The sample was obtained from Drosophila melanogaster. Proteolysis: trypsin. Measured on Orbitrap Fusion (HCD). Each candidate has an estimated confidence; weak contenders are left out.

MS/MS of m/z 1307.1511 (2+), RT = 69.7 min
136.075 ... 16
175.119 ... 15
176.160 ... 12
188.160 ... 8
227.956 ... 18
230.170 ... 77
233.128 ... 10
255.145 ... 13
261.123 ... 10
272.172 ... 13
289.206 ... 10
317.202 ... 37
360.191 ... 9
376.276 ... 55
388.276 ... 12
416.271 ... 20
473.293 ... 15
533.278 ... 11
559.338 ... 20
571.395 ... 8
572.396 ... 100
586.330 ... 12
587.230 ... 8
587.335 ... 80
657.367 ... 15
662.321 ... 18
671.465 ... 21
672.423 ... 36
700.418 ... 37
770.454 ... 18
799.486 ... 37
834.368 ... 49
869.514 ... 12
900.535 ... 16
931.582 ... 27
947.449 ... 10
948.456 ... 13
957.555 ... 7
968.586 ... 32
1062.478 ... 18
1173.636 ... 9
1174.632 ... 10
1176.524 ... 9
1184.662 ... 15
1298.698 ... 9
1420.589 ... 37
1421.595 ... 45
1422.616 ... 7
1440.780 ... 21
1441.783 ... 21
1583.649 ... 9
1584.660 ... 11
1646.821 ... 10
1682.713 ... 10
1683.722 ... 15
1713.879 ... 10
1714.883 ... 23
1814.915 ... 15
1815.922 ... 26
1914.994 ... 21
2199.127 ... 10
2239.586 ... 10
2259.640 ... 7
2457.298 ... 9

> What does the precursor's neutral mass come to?
The expression (m/z − 1.00728) × 2 evaluates to 2612.288 Da.

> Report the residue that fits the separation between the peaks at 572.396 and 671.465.
The two peaks differ by 99.069; this matches valine (V), residue mass 99.068.

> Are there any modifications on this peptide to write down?
Yes. Modification entry: a TMT 6/10/11-plex tag on the N-terminus and a TMT 6/10/11-plex tag on K19.

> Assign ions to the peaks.
376.28 [y1 +K[TMT6plex]], 572.40 [y3 +PV], 671.47 [y4 +V], 931.58 [y6 +PY], 317.20 [b1 +[TMT6plex]-S], 533.28 [b3 +SE], 662.32 [b4 +E], 834.37 [b6 +GD], 947.45 [b7 +L], 1062.48 [b8 +D], 1176.52 [b9 +N], 1420.59 [b11 +ED], 1583.65 [b12 +Y], 1682.71 [b13 +V], 289.21 [a1], 360.19 [int(YVP)], 136.08 [Y immonium], 230.17 [whole tag], 1421.60 [b11 M+1], 1584.66 [b12 M+1], 1683.72 [b13 M+1]

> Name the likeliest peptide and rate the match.
[TMT6plex]-SSEEGDLDNEDYVPYVPVK[TMT6plex]
Match probability: 99%
Not ruled out: none

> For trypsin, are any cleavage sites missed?
No, none.

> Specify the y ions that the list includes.
y1, y3, y4 and y6.

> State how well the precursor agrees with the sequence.
Calculated m/z: 1307.1522; error: -0.9 ppm.